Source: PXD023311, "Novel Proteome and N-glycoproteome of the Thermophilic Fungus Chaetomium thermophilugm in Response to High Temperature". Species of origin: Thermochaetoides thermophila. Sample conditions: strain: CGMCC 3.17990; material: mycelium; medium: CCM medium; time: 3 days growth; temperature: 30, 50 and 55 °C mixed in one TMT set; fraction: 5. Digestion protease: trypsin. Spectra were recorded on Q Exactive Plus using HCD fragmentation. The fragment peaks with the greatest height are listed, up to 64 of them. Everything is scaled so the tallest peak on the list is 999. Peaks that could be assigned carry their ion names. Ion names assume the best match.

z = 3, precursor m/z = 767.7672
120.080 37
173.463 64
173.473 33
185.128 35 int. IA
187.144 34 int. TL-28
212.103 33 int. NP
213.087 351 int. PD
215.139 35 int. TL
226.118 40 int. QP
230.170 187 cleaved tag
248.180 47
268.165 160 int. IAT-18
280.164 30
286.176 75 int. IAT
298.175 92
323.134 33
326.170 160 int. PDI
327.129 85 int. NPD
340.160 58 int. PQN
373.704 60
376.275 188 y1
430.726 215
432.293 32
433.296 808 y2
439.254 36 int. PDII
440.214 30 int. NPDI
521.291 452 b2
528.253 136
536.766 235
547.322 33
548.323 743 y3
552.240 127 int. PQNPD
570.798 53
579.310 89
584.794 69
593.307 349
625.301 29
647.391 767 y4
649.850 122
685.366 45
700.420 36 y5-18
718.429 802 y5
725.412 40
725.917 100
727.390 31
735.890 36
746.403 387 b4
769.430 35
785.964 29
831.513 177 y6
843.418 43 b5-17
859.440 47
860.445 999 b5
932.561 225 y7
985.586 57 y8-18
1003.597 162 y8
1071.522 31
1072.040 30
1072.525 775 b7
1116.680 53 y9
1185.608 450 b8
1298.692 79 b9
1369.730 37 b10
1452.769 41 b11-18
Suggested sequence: [+229.1629]-YQPQNPDIIATLAVDGK[+229.1629] (very high, 99%)
PTMs: a TMT 6/10/11-plex tag on the N-terminus and a TMT 6/10/11-plex tag on K17 | Elemental formula: C98[13C]8H171N23[15N]2O31 | Mass error: +0.7 ppm | Explained intensity: 80% | Cleavages seen: 13 of 16 | Protein match: Histone-binding protein RBBP4-like N-terminal domain-containing protein (CTHT_0028490, G0S7Q9) | Residues: 149-165 | Taxon: Chaetomium thermophilum | Order not fixed by the main ion series: Y1-Q2, P3-Q4, P6-D7